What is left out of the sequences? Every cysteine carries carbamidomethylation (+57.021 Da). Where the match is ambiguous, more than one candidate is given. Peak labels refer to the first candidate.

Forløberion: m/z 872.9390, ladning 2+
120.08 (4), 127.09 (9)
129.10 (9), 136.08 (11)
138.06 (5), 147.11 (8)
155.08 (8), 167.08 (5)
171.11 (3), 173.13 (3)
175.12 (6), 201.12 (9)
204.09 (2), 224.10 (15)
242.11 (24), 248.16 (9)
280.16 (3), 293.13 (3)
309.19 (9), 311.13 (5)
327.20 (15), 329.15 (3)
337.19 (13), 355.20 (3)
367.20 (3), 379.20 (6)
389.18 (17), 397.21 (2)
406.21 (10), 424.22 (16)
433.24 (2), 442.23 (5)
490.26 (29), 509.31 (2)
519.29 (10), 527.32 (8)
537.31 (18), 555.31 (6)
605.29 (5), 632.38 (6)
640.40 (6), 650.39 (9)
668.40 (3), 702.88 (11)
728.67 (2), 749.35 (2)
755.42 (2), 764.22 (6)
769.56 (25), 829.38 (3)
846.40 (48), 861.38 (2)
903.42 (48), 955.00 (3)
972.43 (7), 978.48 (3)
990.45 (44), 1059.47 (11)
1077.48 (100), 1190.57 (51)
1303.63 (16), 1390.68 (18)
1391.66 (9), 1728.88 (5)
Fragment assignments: 127.09 is a2+ | 129.10 is y1-H2O+ | 147.11 is y1+ | 155.08 is b2+ | 173.13 is internal SL-CO | 201.12 is internal SL | 224.10 is b3-H2O+ | 242.11 is b3+ | 248.16 is y2+ | 327.20 is a4+ | 329.15 is internal SSGP | 337.19 is b4-H2O+ | 355.20 is b4+ | 424.22 is b5-H2O+ | 433.24 is y4+ | 442.23 is b5+ | 490.26 is y5+ | 527.32 is a6+ | 537.31 is b6-H2O+ | 555.31 is b6+ | 605.29 is y6+ | 640.40 is a7+ | 650.39 is b7-H2O+ | 668.40 is b7+ | 749.35 is y8+ | 755.42 is b8+ | 829.38 is y9-NH3+ | 846.40 is y9+ | 903.42 is y10+ | 972.43 is y11-H2O+ | 990.45 is y11+ | 1059.47 is y12-H2O+ | 1077.48 is y12+ | 1190.57 is y13+ | 1390.68 is y15+
Hits:
1. GPSLSLLSSGPGSDGNATK, probability 99%
PTMs: none
Monoisotopic mass: 1743.8639 Da
Precursor mass error: -0.3 ppm
Matched intensity: 75%
Protein's organism: Trypanosoma brucei
Measured neutral mass: 1743.863 Da

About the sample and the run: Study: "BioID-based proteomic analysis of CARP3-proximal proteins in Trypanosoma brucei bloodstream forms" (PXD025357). Sample species: Trypanosoma brucei. Conditions of this sample: material: cells; time: bloodstream form. Enzyme: trypsin. The peptides were measured on Q Exactive. Fragment m/z values are singly charged equivalents where a charge could be assigned, and as recorded otherwise.